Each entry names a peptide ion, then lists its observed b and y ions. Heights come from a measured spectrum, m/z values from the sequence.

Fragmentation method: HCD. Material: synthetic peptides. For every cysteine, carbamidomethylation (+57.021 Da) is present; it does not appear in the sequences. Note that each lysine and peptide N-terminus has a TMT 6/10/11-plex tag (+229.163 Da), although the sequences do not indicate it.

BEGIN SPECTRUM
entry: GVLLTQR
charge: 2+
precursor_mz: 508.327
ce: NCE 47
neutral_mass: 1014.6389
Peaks
175.119: 770 y1
287.192: 340 b1
303.178: 100 y2
386.260: 940 b2
404.225: 80 y3
499.344: 1000 b3
517.309: 80 y4
612.428: 330 b4
630.393: 60 y5
713.476: 40 b5
END SPECTRUM

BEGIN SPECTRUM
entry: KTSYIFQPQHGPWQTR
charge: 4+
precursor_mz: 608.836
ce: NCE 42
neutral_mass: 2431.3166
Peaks
175.119: 150 y1
276.167: 50 y2
294.218: 20 b1²⁺
344.182: 20 y5²⁺
344.742: 40 b2²⁺
388.258: 270 b3²⁺
404.225: 50 y3
412.207: 50 y10³⁺
441.222: 80 y7²⁺
469.789: 1000 b4²⁺
526.331: 970 b5²⁺
590.305: 60 y4
599.865: 410 b6²⁺
663.895: 260 b7²⁺
687.357: 180 y5
744.379: 380 y6
775.508: 20 b3
881.438: 140 y7
938.571: 50 b4
1009.496: 20 y8
1051.655: 50 b5
1106.549: 40 y9
1198.724: 30 b6
1326.782: 10 b7
END SPECTRUM

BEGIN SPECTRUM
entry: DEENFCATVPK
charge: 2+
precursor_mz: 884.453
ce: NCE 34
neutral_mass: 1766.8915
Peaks
345.197: 180 b1
376.276: 270 y1
473.328: 1000 y2
474.240: 100 b2
572.397: 60 y3
603.282: 110 b3
673.445: 50 y4
717.325: 170 b4
744.482: 30 y5
864.394: 110 b5
904.512: 40 y6
1024.424: 110 b6
1095.461: 100 b7
1196.509: 180 b8
1294.666: 30 y9
1295.578: 110 b9
END SPECTRUM

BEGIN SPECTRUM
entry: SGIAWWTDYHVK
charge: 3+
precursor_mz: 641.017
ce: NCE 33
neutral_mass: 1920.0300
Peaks
306.705: 600 y3²⁺
317.202: 40 b1
374.224: 30 b2
376.276: 910 y1
388.237: 320 y4²⁺
445.750: 110 y5²⁺
475.344: 1000 y2
487.308: 170 b3
496.274: 130 y6²⁺
558.345: 590 b4
589.314: 90 y7²⁺
612.403: 530 y3
723.854: 170 b10²⁺
744.424: 690 b5
773.388: 60 b11²⁺
774.414: 20 y10²⁺
775.466: 170 y4
890.493: 170 y5
930.503: 110 b6
991.541: 160 y6
1031.551: 30 b7
1146.578: 420 b8
1177.620: 40 y7
1309.641: 130 b9
END SPECTRUM

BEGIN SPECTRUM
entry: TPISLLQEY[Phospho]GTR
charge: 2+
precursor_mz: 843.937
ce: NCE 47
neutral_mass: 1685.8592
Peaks
175.119: 810 y1
276.167: 120 y2
331.218: 1000 b1
333.188: 190 y3
428.271: 30 b2
541.355: 210 b3
576.218: 300 y4
628.387: 480 b4
705.260: 50 y5
741.471: 270 b5
854.555: 70 b6
946.403: 70 y7
982.613: 40 b7
1059.487: 40 y8
1146.519: 80 y9
1356.656: 50 y11
END SPECTRUM

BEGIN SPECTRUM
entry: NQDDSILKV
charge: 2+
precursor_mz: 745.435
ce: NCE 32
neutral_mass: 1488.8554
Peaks
344.213: 310 b1
472.272: 170 b2
475.344: 440 y2
587.299: 540 b3
588.428: 300 y3
686.895: 1000 b8²⁺
702.326: 880 b4
788.544: 680 y5
789.358: 190 b5
902.442: 320 b6
903.571: 290 y6
1015.526: 210 b7
1018.598: 110 y7
1146.657: 110 y8
END SPECTRUM